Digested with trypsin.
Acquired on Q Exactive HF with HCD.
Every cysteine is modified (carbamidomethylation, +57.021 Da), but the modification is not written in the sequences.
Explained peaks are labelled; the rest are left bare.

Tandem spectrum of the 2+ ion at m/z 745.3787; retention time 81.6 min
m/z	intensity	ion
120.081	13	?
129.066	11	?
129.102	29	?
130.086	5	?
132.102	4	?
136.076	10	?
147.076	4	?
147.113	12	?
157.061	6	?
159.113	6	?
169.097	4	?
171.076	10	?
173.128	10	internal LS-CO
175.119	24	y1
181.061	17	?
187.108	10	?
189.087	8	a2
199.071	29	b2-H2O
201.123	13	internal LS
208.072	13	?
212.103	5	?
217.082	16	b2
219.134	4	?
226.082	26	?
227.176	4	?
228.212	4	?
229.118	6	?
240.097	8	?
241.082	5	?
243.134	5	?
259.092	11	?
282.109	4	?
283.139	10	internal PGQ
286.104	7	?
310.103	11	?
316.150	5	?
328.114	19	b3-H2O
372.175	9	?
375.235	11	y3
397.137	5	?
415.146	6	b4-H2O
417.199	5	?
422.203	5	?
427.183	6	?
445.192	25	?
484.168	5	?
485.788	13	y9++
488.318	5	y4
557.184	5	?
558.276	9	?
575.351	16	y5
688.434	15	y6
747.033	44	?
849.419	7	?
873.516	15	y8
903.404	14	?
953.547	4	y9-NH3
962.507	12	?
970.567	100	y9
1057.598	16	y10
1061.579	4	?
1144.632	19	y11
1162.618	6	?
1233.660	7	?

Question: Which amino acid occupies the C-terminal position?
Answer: Arginine (R).

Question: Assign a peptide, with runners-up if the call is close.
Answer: ESESSPGQLSISLR
Reliability: confident, 99%
Other contenders: -